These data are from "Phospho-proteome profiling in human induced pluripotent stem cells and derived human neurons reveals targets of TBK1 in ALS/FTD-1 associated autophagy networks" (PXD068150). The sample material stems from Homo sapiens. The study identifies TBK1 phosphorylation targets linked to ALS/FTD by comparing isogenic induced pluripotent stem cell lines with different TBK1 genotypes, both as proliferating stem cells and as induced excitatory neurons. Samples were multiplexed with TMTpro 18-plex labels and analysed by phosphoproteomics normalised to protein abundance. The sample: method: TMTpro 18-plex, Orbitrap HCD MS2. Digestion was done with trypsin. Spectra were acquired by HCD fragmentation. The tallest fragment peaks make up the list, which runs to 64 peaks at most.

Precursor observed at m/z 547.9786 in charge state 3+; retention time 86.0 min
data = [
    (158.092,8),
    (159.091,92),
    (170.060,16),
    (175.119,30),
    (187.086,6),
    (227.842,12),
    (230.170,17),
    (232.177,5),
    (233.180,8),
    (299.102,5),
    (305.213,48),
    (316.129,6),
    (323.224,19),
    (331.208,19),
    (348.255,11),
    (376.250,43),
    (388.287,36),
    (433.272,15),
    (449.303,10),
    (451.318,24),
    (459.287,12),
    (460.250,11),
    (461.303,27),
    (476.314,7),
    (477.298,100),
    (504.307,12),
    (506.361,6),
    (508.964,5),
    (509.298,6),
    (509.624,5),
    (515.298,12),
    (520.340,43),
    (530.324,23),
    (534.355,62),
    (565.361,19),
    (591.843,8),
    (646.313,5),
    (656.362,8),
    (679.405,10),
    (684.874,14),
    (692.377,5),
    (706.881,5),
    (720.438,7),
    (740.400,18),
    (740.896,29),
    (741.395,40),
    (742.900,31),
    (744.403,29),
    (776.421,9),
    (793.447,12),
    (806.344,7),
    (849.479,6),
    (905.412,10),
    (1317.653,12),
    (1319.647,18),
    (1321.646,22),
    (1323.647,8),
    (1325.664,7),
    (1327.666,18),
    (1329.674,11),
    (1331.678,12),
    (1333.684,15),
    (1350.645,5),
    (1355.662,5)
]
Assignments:
175.119	y1 +R
331.208	y3 +GV
460.250	y4 +E
646.313	y6 +GE
806.344	y7 +C[+57.0215]
905.412	y8 +V
591.843	b5++
656.362	b6++ +E
684.874	b7++ +G
158.092	y1-NH3
305.213	whole tag
Likeliest peptide: [+304.2071]-K[+304.2071]VC[+57.0215]GEEGVR
P(correct): 90%
Modifications: a TMTpro tag on the N-terminus, a TMTpro tag on K1 and carbamidomethylation on C3
Molecular formula: C57[13C]14H122N16[15N]4O21S
Precursor error: -1.6 ppm
Intensity explained: 14%
Bond coverage: 7 of 8
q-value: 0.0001
Neutral mass: 1640.914 Da
Stretches of unproven order: G4-E5